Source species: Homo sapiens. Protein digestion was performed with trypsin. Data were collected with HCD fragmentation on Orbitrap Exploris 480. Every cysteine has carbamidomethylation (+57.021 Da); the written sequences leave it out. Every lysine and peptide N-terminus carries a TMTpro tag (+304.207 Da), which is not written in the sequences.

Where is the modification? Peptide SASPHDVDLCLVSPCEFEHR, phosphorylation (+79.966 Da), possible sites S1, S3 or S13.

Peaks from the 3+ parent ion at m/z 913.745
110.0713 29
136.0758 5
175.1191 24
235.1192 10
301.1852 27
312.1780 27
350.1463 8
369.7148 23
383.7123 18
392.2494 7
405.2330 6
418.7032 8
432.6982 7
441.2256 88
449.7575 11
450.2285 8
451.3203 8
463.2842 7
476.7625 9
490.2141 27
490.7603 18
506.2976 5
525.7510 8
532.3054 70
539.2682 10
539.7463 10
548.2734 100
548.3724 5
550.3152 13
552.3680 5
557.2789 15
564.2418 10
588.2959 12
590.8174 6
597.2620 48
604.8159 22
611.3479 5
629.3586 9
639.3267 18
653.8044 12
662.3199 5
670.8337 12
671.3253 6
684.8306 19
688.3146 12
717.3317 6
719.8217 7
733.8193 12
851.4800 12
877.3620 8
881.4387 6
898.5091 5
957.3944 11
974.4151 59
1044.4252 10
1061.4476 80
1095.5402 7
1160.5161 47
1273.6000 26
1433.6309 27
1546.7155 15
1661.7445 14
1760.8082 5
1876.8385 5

The modified site is S3, giving SAS[+79.9663]PHDVDLCLVSPCEFEHR. Supporting ion data: b1 at 392.2494 and b2 at 463.2842. Fit: S3, not S1. The fragment evidence, b8^2+ at 597.2620, y8 at 1061.4476 and y9 at 1160.5161, agrees with S3 but not with S13.

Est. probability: 0.99
Fragment assignments:
175.1191	y1
312.1780	y2
441.2256	y3
717.3317	y5
877.3620	y6
974.4151	y7
1061.4476	y8
1160.5161	y9
1273.6000	y10
1433.6309	y11
1546.7155	y12
1661.7445	y13
1760.8082	y14
392.2494	b1
463.2842	b2
432.6982	b5^2+
490.2141	b6^2+
539.7463	b7^2+
597.2620	b8^2+
653.8044	b9^2+
733.8193	b10^2+
957.3944	y7-NH3
1044.4252	y8-NH3
532.3054	b3-H3PO4
629.3586	b4-H3PO4
383.7123	b5-H3PO4^2+
881.4387	b6-H3PO4
490.7603	b7-H3PO4^2+
1095.5402	b8-H3PO4
548.2734	b8-H3PO4^2+
604.8159	b9-H3PO4^2+
684.8306	b10-H3PO4^2+
235.1192	internal PH
350.1463	internal PHD
564.2418	internal PHDVD
110.0713	imm(H)